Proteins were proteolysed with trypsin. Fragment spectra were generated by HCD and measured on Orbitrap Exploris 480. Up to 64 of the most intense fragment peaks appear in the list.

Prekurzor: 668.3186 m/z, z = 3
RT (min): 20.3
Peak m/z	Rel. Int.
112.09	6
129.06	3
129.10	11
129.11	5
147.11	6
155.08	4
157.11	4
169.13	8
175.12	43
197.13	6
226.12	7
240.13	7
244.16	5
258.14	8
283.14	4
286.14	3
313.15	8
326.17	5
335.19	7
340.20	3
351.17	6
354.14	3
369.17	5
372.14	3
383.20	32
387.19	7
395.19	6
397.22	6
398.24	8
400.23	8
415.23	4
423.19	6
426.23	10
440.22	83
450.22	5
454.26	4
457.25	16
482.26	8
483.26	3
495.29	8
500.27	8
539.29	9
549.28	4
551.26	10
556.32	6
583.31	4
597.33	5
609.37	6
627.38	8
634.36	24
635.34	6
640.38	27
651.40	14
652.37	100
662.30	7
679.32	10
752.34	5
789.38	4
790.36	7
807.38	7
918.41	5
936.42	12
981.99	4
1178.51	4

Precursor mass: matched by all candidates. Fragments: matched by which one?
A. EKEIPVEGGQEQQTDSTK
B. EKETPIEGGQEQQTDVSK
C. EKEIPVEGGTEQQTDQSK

A: EKEIPVEGGQEQQTDSTK.

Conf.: very high, 99%
Interpreted peaks: {"y1": 147.11, "y3": 335.19, "y4": 450.22, "y5": 551.26, "y6": 679.32, "y7": 807.38, "y8": 936.42, "y11": 1178.51, "y14++": 752.34, "b2": 258.14, "b3": 387.19, "b4": 500.27, "y1-H2O": 129.10, "y6-NH3": 662.30, "y7-NH3": 790.36, "y7-H2O++": 395.19, "y8-H2O": 918.41, "b2-H2O": 240.13, "b3-H2O": 369.17, "b4-H2O": 482.26, "int(PVE)": 326.17}